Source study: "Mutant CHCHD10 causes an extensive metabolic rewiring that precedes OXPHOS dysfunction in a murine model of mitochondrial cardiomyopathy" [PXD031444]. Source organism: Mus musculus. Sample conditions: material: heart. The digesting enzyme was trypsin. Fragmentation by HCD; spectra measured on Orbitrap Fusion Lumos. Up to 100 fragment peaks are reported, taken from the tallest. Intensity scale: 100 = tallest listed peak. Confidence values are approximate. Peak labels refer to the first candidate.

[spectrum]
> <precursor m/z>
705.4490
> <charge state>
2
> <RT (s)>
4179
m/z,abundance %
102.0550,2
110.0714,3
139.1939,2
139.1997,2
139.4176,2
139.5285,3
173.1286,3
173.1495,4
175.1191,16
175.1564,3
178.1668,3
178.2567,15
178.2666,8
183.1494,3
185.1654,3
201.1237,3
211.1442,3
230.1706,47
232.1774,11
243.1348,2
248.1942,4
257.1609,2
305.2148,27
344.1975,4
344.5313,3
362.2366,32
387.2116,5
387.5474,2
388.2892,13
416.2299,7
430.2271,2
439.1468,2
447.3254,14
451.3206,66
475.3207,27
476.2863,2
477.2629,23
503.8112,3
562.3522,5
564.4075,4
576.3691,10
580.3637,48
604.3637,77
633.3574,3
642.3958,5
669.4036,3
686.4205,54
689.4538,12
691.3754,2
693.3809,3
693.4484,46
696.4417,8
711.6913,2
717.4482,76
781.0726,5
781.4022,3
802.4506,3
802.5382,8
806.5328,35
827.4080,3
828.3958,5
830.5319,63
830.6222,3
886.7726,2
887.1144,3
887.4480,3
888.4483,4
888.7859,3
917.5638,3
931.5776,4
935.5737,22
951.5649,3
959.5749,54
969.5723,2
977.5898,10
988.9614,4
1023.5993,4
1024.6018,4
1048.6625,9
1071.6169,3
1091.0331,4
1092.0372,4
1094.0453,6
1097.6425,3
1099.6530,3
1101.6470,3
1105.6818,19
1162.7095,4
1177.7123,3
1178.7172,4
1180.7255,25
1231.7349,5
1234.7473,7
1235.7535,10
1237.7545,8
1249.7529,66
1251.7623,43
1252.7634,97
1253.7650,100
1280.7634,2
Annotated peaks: 102.0550 is imm(E) | 243.1348 is internal LE | 305.2148 is tag ion | 362.2366 is b_1 | 447.3254 is a_2 | 451.3206 is y_1 | 475.3207 is b_2 | 562.3522 is y_2-H2O | 576.3691 is a_3 | 580.3637 is y_2 | 604.3637 is b_3 | 689.4538 is a_4 | 693.4484 is y_3 | 696.4417 is p-H2O++ | 717.4482 is b_4 | 802.5382 is a_5 | 806.5328 is y_4 | 830.5319 is b_5 | 917.5638 is y_5-H2O | 931.5776 is a_6 | 935.5737 is y_5 | 959.5749 is b_6 | 1048.6625 is y_6
Interpretation: [+304.2071]-GLELLEK[+304.2071] (99%)
Mods: a TMTpro tag on the N-terminus and a TMTpro tag on K7 | Monoisotopic mass: 1408.8787 Da | Bond coverage: 6 of 6 | Protein's organism: Mus musculus | Measured neutral mass: 1408.883 Da | Residues the ladder does not order: none